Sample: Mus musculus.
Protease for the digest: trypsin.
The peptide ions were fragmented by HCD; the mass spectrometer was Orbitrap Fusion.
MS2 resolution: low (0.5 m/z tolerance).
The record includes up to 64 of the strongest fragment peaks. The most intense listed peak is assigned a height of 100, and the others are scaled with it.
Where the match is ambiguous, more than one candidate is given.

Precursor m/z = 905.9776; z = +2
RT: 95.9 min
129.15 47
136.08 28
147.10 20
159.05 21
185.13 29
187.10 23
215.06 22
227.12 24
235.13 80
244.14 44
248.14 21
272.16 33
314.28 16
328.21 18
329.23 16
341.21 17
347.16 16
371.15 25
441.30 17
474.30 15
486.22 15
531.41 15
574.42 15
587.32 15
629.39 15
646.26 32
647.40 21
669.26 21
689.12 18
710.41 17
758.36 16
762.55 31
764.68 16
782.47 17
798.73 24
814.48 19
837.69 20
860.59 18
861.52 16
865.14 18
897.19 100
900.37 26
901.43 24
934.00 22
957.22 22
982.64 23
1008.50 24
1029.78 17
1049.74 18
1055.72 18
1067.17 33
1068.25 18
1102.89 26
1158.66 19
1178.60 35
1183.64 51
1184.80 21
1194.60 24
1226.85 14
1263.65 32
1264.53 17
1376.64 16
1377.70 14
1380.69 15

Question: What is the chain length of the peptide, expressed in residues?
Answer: 16 amino acid residues.

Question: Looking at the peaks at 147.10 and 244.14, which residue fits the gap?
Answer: The gap equals 97.04 and corresponds to proline (P), which has a residue mass of 97.05.

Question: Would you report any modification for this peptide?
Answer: None.

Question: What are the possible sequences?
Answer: HPSIIFIDELDALCPK - 99%

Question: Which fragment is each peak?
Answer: 147.10 y1+; 244.14 y2+; 347.16 y3+; 531.41 y5+; 646.26 y6+; 1263.65 y11+; 1376.64 y12+; 689.12 y12++; 837.69 y15++; 235.13 b2+; 129.15 y1-H2O+; 227.12 y2-NH3+; 629.39 y6-NH3+; 897.19 precursor-H2O++; 1264.53 y11+ 13C; 1377.70 y12+ 13C